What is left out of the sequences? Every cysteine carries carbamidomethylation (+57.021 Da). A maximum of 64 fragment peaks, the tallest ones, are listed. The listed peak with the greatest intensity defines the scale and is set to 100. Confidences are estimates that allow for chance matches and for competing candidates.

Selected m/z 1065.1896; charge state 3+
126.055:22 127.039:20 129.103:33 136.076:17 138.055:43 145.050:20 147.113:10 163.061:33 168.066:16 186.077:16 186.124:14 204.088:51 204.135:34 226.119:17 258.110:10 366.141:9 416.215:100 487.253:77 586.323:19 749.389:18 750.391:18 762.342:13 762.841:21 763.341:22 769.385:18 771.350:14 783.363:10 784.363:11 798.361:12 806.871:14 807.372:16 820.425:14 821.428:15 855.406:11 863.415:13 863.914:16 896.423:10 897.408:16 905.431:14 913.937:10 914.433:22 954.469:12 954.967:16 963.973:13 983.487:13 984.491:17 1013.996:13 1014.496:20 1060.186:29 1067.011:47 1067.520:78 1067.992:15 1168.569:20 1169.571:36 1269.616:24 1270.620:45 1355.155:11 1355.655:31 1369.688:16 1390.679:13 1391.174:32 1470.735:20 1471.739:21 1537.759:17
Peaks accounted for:
  147.113 y1+ +K
  204.135 y2+ +G
  416.215 y4+ +PD
  487.253 y5+ +A
  586.323 y6+ +V
  749.389 y7+ +Y
  820.425 y8+ +A
  983.487 y9+ +Y
  1168.569 y11+ +GQ
  1269.616 y12+ +T
  984.491 y19++
  258.110 b2+ +QE
  914.433 b8+
  129.103 y1-H2O+
  186.124 y2-H2O+
  783.363 b7-NH3+
  896.423 b8-H2O+
  762.342 b14-NH3++
  136.076 immonium Y
  762.841 b14-NH3++ isotope
  763.341 b14-NH3++ 2nd isotope
  821.428 y8+ isotope
Candidates:
1) QEEGKLDNPQSENAALTVTGQYAYVAPDGK - fairly confident
PTMs: none
Explained intensity: 37%
From protein: Putative cuticle protein (BmorCPR23, C0H6L4)
Location: 53-82
Organism: Bombyx mori

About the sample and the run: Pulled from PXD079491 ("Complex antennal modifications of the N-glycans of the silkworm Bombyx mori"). The sample was taken from Bombyx mori. Experimental condition: extract: HILIC glycopeptide enrichment, trypsin in-solution digest. Peptides were generated by digestion with trypsin. The mass spectrometer used was Q Exactive HF, with HCD as the fragmentation method.